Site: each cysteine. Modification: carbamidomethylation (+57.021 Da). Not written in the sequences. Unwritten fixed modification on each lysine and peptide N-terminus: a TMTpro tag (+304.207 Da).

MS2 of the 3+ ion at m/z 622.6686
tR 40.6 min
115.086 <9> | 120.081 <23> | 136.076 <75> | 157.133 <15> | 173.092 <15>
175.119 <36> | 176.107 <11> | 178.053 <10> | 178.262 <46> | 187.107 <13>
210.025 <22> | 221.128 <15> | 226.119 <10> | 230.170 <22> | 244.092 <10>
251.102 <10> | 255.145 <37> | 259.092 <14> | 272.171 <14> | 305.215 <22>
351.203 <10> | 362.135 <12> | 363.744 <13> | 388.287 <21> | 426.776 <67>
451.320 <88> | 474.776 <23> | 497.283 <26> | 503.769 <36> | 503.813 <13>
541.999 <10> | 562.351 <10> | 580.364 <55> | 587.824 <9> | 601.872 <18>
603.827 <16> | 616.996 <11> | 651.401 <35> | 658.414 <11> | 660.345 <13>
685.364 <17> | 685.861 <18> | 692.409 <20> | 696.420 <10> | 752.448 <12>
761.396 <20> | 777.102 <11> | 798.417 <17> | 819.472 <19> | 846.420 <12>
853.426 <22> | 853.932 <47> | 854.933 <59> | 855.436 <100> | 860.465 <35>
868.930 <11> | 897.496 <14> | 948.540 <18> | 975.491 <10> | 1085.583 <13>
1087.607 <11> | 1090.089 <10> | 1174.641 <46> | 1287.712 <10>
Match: MGIREDVTYPQPR
Certainty: confident, 99%
Elemental formula: C75[13C]7H133N21[15N]2O24S
Calculated mass: 1864.9790 Da
Error: +2.7 ppm
Intensity explained: 26%
Protein: Alpha-ketoglutarate-dependent dioxygenase alkB homolog 3 (Alkbh3, Q8K1E6)
Residues: 119-131
Protein's organism: Mus musculus
Ion assignments: y1 = 175.119; y2 = 272.171; y4 = 497.283; y5 = 660.345; y6 = 761.396; y7 = 860.465; y8 = 975.491; b6++ = 503.769; b8++ = 603.827; b9++ = 685.364; y2-NH3 = 255.145; prec-NH3+++ = 616.996; Imm-Y = 136.076; tag ion = 305.215; b9++ M+1 = 685.861

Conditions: Taxon: Mus musculus. The study asks how mutant CHCHD10 drives metabolic rewiring and the mitochondrial integrated stress response in the heart before bioenergetic failure. Heart tissue from CHCHD10 knock-in mutant mice and wild-type controls was profiled by proteomics. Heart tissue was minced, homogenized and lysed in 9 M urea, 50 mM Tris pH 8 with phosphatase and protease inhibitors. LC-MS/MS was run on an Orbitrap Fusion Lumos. Conditions of this sample: material: heart. Digested with trypsin. MS/MS on Orbitrap Fusion Lumos, fragmentation by HCD.